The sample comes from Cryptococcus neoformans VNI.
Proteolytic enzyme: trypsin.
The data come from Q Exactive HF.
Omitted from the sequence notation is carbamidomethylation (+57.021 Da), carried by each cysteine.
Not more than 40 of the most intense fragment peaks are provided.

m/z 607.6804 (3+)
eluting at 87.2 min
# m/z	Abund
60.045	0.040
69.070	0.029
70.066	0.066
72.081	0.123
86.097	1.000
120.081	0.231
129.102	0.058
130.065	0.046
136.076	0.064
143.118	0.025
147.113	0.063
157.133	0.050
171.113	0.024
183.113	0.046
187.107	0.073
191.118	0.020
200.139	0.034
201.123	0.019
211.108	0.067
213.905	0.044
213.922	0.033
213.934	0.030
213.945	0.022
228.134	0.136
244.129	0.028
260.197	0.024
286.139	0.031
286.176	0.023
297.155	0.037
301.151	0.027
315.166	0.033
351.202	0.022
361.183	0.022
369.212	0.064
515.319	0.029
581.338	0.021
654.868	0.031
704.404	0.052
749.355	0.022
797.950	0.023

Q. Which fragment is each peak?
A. 60.045 -> immonium S, 70.066 -> immonium P, 72.081 -> immonium V, 86.097 -> immonium L/I, 120.081 -> immonium F, 129.102 -> y1-H2O, 143.118 -> internal-GL-CO, 147.113 -> y1, 171.113 -> internal-GL, 187.107 -> internal-SV, 200.139 -> a2, 201.123 -> y4-NH3++, 211.108 -> b2-NH3, 228.134 -> b2, 260.197 -> y2, 286.176 -> internal-SVV, 297.155 -> b3-H2O, 301.151 -> internal-NSV, 315.166 -> b3, 369.212 -> internal-PASI, 515.319 -> y5, 581.338 -> y11++, 654.868 -> y12++, 704.404 -> y13++

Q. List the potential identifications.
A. INSVVFFGLSNKPASIK
Probability correct: 99%

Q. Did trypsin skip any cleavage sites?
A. None.

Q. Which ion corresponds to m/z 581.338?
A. m/z 581.338 is assigned as y11++, that is, the last 11 residues (FGLSNKPASIK), charge 2+.

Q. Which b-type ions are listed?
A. b2 and b3.